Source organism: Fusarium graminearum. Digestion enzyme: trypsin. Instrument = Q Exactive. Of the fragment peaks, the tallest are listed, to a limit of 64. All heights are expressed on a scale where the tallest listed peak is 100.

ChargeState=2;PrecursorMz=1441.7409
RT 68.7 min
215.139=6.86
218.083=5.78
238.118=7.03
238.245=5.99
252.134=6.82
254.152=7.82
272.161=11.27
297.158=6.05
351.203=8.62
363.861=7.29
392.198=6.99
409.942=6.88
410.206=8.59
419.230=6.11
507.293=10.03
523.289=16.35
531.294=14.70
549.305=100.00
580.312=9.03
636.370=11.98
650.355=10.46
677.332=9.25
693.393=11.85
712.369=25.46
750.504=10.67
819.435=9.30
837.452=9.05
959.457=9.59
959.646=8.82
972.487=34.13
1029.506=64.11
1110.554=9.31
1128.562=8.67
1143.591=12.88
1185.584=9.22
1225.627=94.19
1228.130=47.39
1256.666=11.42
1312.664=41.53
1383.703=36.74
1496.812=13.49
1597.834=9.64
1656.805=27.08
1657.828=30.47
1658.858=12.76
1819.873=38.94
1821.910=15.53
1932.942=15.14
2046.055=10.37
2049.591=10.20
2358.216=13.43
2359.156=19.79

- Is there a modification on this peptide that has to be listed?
  Yes. To be listed: carbamidomethylation on C14.

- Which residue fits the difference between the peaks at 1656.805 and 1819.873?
  Observed 163.068, residue mass 163.063, matched to tyrosine (Y).

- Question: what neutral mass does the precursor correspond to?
  The m/z less the proton mass (1.00728), all multiplied by 2, is 2881.467 Da.

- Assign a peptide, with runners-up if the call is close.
  TLGVGPPGSALLYC(cam)IASPVGPYYPTGFK
Match confidence: firm

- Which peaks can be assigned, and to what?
  351.20 is y3, 549.31 is y5, 712.37 is y6, 972.49 is y8, 1029.51 is y9, 1128.56 is y10, 1225.63 is y11, 1312.66 is y12, 1383.70 is y13, 1656.81 is y15, 1819.87 is y16, 1932.94 is y17, 2046.06 is y18, 2358.22 is y22, 1228.13 is y23^2+, 215.14 is b2, 272.16 is b3, 837.45 is b10, 531.29 is y5-H2O, 1110.55 is y10-H2O, 254.15 is b3-H2O, 507.29 is b6-H2O, 819.44 is b10-H2O, 252.13 is internal-GPP, 410.21 is internal-PPGSA, 523.29 is internal-PPGSAL, 677.33 is internal-PVGPYY

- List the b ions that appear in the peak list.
  b2, b3 and b10.

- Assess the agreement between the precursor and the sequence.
  Theoretical m/z = 1441.7435, thus error = -1.8 ppm.

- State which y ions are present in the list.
  y3, y5, y6, y8, y9, y10, y11, y12, y13, y15, y16, y17, y18, y22 and y23.

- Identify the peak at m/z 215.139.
  The peak at m/z 215.139 belongs to b2, i.e. the first 2 residues (TL), charge 1+.